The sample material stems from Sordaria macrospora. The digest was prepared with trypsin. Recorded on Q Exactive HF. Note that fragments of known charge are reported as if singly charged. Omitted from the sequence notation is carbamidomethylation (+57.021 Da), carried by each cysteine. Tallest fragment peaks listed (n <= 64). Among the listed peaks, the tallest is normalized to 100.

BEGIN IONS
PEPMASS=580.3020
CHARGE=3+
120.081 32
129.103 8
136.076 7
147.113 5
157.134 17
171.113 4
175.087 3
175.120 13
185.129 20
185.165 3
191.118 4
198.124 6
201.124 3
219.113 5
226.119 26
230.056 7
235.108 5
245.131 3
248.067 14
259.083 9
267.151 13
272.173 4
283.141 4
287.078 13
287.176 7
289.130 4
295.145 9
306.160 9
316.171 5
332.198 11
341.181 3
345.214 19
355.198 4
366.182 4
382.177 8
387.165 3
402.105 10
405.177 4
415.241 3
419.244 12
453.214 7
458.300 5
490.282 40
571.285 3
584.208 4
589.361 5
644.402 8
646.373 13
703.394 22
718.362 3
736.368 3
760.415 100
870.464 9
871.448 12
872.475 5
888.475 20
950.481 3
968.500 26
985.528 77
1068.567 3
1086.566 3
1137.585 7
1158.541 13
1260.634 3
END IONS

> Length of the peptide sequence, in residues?
Length: 17 residues.

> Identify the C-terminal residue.
Arginine [R].

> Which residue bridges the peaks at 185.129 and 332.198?
gap=147.069; residue=phenylalanine (F); residue mass=147.068

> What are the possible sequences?
IAFFSSTPQGGGVALMR (99%)

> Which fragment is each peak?
  175.120 y1 +R
  306.160 y2 +M
  419.244 y3 +L
  490.282 y4 +A
  646.373 y6 +GV
  703.394 y7 +G
  760.415 y8 +G
  888.475 y9 +Q
  985.528 y10 +P
  1086.566 y11 +T
  1260.634 y13 +SS
  185.129 b2 +IA
  332.198 b3 +F
  871.448 y9-NH3
  968.500 y10-NH3
  1068.567 y11-H2O
  736.368 b7-H2O
  157.134 a2
  171.113 int(VA)
  191.118 int(AF-CO)
  198.124 int(PQ-CO)
  219.113 int(AF)
  226.119 int(PQ)
  235.108 int(FS)
  245.131 int(LM)
  267.151 int(FF-CO)
  283.141 int(PQG)
  295.145 int(FF)
  316.171 int(ALM)
  366.182 int(AFF)
  382.177 int(FFS)
  415.241 int(VALM)
  453.214 int(AFFS)
  120.081 immonium F

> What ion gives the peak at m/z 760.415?
m/z 760.415 is y8: the last 8 residues (GGGVALMR), charge 1+.